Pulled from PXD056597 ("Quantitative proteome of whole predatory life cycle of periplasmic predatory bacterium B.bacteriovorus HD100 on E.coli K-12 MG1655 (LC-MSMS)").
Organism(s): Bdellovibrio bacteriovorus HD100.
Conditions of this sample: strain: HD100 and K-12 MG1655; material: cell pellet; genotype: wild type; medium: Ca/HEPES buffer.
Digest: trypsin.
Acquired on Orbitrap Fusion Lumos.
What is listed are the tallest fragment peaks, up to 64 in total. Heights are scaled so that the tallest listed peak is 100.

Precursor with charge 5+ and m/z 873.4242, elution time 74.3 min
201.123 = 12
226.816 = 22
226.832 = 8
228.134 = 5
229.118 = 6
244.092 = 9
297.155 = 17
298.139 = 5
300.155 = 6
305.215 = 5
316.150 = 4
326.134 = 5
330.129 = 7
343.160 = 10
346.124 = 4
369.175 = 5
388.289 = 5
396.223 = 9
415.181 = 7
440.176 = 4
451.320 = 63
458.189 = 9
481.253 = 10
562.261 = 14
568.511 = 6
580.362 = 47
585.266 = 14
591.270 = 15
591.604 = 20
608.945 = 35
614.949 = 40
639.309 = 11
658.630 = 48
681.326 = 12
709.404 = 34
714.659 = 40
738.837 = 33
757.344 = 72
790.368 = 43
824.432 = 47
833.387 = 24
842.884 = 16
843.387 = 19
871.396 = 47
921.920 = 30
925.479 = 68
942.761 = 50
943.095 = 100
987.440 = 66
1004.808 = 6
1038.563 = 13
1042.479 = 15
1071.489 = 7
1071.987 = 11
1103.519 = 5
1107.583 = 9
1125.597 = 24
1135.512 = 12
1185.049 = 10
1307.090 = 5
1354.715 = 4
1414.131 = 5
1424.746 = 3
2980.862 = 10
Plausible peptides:
* [+304.2071]-GRDEAQPMGDDAHSAMPAQVQDVDLADISLTDEEK[+304.2071] - confident
Share of listed intensity explained: 88%
Backbone bonds with an ion: 21 of 34
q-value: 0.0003
Protein: Transcription termination factor Rho (rho, Q6MRL2)
Species: Bdellovibrio bacteriovorus
Residues the ladder does not order: G1-Q6, P7-D10, A12-H13, P17-A18, Q21-D22, V23-D24, A26-D27
Fragment ions: [(201.123, "int. IS"), (228.134, "int. QV"), (229.118, "int. DL"), (244.092, "int. QD"), (297.155, "int. AQP"), (298.139, "int. DIS-H2O"), (300.155, "int. DLA"), (305.215, "whole tag"), (316.150, "int. DIS"), (330.129, "int. DVD"), (343.160, "int. VQD"), (346.124, "int. TDE"), (396.223, "int. PAQV"), (415.181, "int. DLAD"), (451.320, "y1"), (458.189, "int. QDVD"), (481.253, "b6²⁺"), (562.261, "b13³⁺"), (580.362, "y2"), (591.270, "b14³⁺"), (591.604, "b14³⁺+i"), (614.949, "b15³⁺"), (639.309, "int. PAQVQD"), (658.630, "b16³⁺"), (681.326, "b10²⁺"), (709.404, "y3"), (714.659, "b18³⁺"), (738.837, "b11²⁺"), (757.344, "b19³⁺"), (790.368, "b20³⁺"), (824.432, "y4"), (842.884, "b13²⁺"), (843.387, "b13²⁺+i"), (871.396, "b22³⁺"), (921.920, "b15²⁺"), (925.479, "y5"), (942.761, "b24³⁺"), (943.095, "b24³⁺+i"), (987.440, "b16²⁺"), (1038.563, "y6"), (1042.479, "b27³⁺"), (1071.489, "b18²⁺"), (1071.987, "b18²⁺+i"), (1107.583, "y7-H2O"), (1125.597, "y7"), (1135.512, "b19²⁺"), (1185.049, "b20²⁺"), (1424.746, "y10")]